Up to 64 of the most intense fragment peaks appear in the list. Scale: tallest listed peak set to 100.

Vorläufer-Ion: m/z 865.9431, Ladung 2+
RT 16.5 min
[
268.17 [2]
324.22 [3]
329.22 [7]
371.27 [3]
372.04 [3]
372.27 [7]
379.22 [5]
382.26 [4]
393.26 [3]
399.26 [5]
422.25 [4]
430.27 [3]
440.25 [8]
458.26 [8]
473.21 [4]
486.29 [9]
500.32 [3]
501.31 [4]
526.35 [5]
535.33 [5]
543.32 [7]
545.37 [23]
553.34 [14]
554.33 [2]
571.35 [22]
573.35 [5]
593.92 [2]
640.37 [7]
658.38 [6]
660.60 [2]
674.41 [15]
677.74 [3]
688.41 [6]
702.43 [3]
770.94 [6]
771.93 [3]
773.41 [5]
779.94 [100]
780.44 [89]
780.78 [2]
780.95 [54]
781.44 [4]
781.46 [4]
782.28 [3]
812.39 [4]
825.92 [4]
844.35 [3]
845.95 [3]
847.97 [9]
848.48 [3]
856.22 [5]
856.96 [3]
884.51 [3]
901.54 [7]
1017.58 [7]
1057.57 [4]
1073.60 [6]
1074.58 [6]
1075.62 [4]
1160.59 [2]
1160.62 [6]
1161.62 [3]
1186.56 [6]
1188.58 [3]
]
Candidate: ATPSTLSGDQVEGDLLK
Match probability: 99%
Also possible: none
Mods: none; Elemental formula: C73H123N19O29; Theoretical neutral mass: 1729.8734 Da; Precursor mass error: -1.0 ppm; Bond coverage: 8 of 16; Peptide ends: one end was not made by the enzyme
Peak annotations: 329.22 (a4) | 430.27 (a5) | 440.25 (b5-H2O) | 458.26 (b5) | 543.32 (a6) | 545.37 (y5) | 553.34 (b6-H2O) | 571.35 (b6) | 640.37 (b7-H2O) | 658.38 (b7) | 674.41 (y6) | 773.41 (y7) | 779.94 (y15 2+) | 812.39 (b9-H2O) | 884.51 (y8-NH3) | 901.54 (y8) | 1057.57 (b11) | 1073.60 (y10) | 1160.62 (y11) | 1161.62 (y11 iso1) | 1186.56 (b12)

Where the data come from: In terms of species, the sample is from Saccharomyces cerevisiae. Label-free proteomics of vacuoles isolated from wild-type and vps35Δ (retromer-deficient) Saccharomyces cerevisiae BY4741 cells harvested at stationary phase. The aim is to identify retromer cargoes that accumulate on vacuoles when retromer fails and that promote vacuolar membrane curvature linked to lipid droplet degradation. Experimental condition: strain: BY4741; material: isolated vacuoles; genotype: wild type; time: stationary phase. For digestion, trypsin was used. MS2 resolution: low (0.5 m/z tolerance).